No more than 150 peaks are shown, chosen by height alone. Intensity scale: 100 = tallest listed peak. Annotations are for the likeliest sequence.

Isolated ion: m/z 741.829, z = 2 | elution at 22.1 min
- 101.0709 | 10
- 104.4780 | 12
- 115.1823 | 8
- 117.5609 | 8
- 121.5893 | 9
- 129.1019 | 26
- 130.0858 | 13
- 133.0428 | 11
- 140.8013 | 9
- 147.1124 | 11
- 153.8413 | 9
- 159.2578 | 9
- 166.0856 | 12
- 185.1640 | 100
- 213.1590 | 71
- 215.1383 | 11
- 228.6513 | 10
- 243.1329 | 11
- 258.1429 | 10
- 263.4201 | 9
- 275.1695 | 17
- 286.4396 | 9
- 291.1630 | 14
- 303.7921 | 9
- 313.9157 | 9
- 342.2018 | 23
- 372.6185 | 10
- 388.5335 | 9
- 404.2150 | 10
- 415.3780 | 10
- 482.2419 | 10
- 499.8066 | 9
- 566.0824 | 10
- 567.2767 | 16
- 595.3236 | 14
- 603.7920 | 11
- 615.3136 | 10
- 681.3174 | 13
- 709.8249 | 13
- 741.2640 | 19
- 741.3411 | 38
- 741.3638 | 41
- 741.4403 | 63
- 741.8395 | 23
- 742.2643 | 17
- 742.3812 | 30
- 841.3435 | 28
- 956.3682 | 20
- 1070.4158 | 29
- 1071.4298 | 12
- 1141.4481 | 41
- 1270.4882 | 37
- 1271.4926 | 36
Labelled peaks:
- 147.1124: y1
- 275.1695: y2
- 404.2150: y3
- 567.2767: y4
- 681.3174: y5
- 841.3435: y6
- 956.3682: y7
- 1070.4158: y8
- 1141.4481: y9
- 1270.4882: y10
- 213.1590: b2
- 342.2018: b3
- 129.1019: y1-H2O
- 130.0858: y1-NH3
- 258.1429: y2-NH3
- 185.1640: a2
- 215.1383: int. LE-CO
- 243.1329: int. LE
- 101.0709: imm(Q)
- 133.0428: imm(C(cam))
- 1271.4926: y10 13C
First choice: VLEANDC[Carbamidomethyl]NYEQK, very high
Modifications: carbamidomethylation on C7 | Molecular formula: C61H95N17O24S | Bonds covered: 10 of 11 | Protein: MAP/microtubule affinity-regulating kinase 3 (LOC116299598, A0A6P8I7X4) | Precursor neutral mass: 1481.643 Da

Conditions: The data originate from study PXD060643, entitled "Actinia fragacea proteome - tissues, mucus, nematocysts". Organism of origin: Actinia fragacea. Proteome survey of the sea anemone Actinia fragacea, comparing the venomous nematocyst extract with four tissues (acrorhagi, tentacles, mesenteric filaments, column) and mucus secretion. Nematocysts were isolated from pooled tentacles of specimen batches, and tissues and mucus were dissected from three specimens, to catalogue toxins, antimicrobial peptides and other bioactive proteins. Experimental condition: material: nematocysts; extract: SDT buffer protein extract, trypsin digest. Protein cleavage by trypsin. Mass spectrometer: Q Exactive HF.